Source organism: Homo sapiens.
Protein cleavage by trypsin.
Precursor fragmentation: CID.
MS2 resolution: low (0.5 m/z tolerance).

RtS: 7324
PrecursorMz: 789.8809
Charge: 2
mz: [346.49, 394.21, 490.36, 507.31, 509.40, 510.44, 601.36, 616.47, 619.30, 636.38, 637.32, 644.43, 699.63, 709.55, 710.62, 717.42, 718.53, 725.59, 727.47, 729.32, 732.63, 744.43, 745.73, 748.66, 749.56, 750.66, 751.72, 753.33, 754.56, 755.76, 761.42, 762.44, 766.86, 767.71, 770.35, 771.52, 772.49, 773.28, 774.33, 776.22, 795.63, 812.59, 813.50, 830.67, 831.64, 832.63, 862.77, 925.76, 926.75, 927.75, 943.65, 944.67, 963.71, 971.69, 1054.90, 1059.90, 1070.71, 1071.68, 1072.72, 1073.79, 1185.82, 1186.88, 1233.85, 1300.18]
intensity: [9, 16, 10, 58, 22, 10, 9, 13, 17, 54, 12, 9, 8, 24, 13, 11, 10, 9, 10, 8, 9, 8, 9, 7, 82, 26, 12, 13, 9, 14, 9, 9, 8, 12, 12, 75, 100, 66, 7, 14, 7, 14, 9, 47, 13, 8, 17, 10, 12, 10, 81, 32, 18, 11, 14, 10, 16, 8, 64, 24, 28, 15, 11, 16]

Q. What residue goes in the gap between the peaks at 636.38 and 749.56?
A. Peak-to-peak difference 113.18; matches leucine or isoleucine (L/I), residue mass 113.08.

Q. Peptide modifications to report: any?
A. Yes, the following: oxidation on M13.

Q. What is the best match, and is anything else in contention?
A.
1. QMLDQTLLELNNM(ox) (high, 99%)

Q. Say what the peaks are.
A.
394.21 y3
507.31 y4
636.38 y5
749.56 y6
862.77 y7
963.71 y8
616.47 b5
717.42 b6
830.67 b7
943.65 b8
1072.72 b9
1185.82 b10
490.36 y4-NH3
699.63 b6-H2O
812.59 b7-H2O
925.76 b8-H2O
637.32 y5 13C
750.66 y6 13C
813.50 b7-H2O 13C
831.64 b7 13C
944.67 b8 13C
1073.79 b9 13C
1186.88 b10 13C

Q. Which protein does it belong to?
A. Isoform 2 of Tropomyosin alpha-1 chain (TPM1, P09493-2), residues 216 to 228 (other genes whose proteins hold it: 1).

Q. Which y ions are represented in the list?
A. y3, y4, y5, y6, y7 and y8.

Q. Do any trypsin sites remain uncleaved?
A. It has none.